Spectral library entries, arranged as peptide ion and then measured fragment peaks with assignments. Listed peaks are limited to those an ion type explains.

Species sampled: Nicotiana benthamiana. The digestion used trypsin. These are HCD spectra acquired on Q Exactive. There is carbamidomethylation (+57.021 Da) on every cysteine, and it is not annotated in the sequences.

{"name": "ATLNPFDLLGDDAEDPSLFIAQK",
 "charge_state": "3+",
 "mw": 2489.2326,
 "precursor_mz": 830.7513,
 "mz_values": [155.081,173.091,268.165,288.081,298.174,346.208,360.153,400.217,445.245,452.265,459.292,473.235,479.259,606.357,627.306,759.368,854.438,855.411,872.451,903.529,923.968,967.522,1018.547,1147.587,1218.622],
 "intensity_values": [114,185,167,111,130,370,199,180,154,173,206,190,112,283,112,315,170,197,164,999,277,108,304,234,165],
 "ann": ["b2-H2O","b2","b3-H2O","int. GDD","int. PSL","y3","int. PFD","b4","int. PSLF","y8²⁺","y4","int. PFDL","b5-H2O","y5","b6-NH3","b7","b8-H2O","b8-NH3","b8","y8","y17²⁺","b9-H2O","y9","y10","y11"]}
Estimated confidence: near certain, 99%

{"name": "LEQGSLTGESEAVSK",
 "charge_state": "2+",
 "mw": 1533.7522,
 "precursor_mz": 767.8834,
 "mz_values": [171.112,186.087,215.139,216.140,234.144,240.098,243.134,255.108,258.107,273.117,333.213,371.189,404.249,428.217,497.236,533.291,620.324,637.813,711.364,749.359,759.372,806.387,907.434,1020.520,1107.547,1146.556,1164.572,1275.610,1292.638],
 "intensity_values": [60,128,398,64,422,92,410,54,107,88,197,161,205,77,102,103,253,365,65,100,73,898,999,428,247,94,701,243,201],
 "ann": ["int. AV","int. QG","a2","a2 iso1","y2","int. EQ-H2O","b2","int. QGS-H2O","int. EQ","int. QGS","y3","b3","y4","b4","b5-H2O","y5","y6","y13-H2O²⁺","b7-H2O","y7","parent-NH3²⁺","y8","y9","y10","y11","y12-H2O","y12","y13-NH3","y13"]}
Estimated confidence: near certain, 99%